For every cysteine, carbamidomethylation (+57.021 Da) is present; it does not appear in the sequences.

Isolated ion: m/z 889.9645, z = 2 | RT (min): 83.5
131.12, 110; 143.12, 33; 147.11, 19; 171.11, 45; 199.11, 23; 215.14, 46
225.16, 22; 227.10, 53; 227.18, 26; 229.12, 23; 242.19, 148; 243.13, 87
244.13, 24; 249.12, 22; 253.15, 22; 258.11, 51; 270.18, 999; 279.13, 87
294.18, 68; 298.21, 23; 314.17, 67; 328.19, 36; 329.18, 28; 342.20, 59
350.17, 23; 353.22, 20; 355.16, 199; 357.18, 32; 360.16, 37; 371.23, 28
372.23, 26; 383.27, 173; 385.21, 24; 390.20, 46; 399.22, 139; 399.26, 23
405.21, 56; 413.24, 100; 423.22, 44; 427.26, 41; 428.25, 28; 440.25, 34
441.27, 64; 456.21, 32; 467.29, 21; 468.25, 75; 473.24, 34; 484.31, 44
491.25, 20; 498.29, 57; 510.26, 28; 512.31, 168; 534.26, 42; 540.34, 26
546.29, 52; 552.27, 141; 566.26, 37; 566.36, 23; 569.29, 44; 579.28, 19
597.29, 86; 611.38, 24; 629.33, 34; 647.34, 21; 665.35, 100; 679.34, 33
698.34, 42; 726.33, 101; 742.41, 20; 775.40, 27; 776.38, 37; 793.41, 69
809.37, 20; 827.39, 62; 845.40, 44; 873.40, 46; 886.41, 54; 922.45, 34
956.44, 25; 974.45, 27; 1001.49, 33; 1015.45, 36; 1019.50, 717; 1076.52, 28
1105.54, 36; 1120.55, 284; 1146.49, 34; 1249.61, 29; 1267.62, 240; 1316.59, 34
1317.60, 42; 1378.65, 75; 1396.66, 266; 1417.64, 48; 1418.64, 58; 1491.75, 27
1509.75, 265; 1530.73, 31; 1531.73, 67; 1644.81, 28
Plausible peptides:
1. IK[Formyl]IEFTPEQIEEFK (0.90)
Modified residues: formylation on K2 | Calculated mass: 1777.9138 Da | Matched intensity: 71% | Bond coverage: 12 of 13 | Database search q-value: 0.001 | Protein's organism: Mus musculus | Residues the ladder does not order: I1-K2
Marked peaks:
147.11,y1+
294.18,y2+
423.22,y3+
552.27,y4+
665.35,y5+
793.41,y6+
922.45,y7+
1019.50,y8+
510.26,y8++
1120.55,y9+
1267.62,y10+
1396.66,y11+
1509.75,y12+
270.18,b2+
383.27,b3+
512.31,b4+
405.21,y3-H2O+
534.26,y4-H2O+
647.34,y5-H2O+
775.40,y6-H2O+
776.38,y6-NH3+
1001.49,y8-H2O+
1249.61,y10-H2O+
1378.65,y11-H2O+
1491.75,y12-H2O+
253.15,b2-NH3+
742.41,b6-H2O+
242.19,a2+
484.31,a4+
171.11,internal-TP-CO
199.11,internal-TP
215.14,internal-IE-CO
227.10,internal-PE
243.13,internal-IE
249.12,internal-FT
258.11,internal-EQ
355.16,internal-PEQ
390.20,internal-IEF
399.22,internal-K[Formyl]IE
456.21,internal-TPEQ
468.25,internal-PEQI
491.25,internal-IEFT
546.29,internal-K[Formyl]IEF
597.29,internal-PEQIE
726.33,internal-PEQIEE

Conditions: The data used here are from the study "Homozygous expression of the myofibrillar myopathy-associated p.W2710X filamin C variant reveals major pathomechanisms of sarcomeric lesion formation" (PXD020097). The sample material stems from Mus musculus. Recorded for this sample: material: soleus muscle fiber sarcoplasm, laser-microdissected; extract: tryptic digest. The protein sample was treated with trypsin for digestion. Acquired on Q Exactive.